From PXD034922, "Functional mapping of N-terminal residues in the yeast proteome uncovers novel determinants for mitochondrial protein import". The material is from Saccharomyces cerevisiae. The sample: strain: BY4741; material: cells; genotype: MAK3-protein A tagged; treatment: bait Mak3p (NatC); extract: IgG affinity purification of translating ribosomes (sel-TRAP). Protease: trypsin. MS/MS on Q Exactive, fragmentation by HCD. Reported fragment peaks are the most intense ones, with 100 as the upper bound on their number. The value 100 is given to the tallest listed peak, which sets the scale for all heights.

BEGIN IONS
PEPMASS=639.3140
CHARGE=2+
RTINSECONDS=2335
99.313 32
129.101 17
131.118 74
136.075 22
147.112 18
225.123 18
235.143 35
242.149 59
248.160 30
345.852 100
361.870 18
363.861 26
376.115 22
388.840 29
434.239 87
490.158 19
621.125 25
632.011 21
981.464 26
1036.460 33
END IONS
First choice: LQNDEMIWTK
Confidence: 90%
Elemental formula: C56H88N14O18S; Monoisotopic mass: 1276.6122 Da; Mass error: +1.0 ppm; Matched intensity: 42%; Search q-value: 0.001; Protein match: Protein STU2 (STU2, P46675); Protein positions: 671-680; Species: Saccharomyces cerevisiae; Order not fixed by the main ion series: L1-Q2, N3-I7
Peaks accounted for: 129.101 [y1-H2O], 147.112 [y1], 225.123 [b2-NH3], 242.149 [b2], 248.160 [y2], 376.115 [DEM internal], 434.239 [y3], 490.158 [NDEM internal], 1036.460 [y8]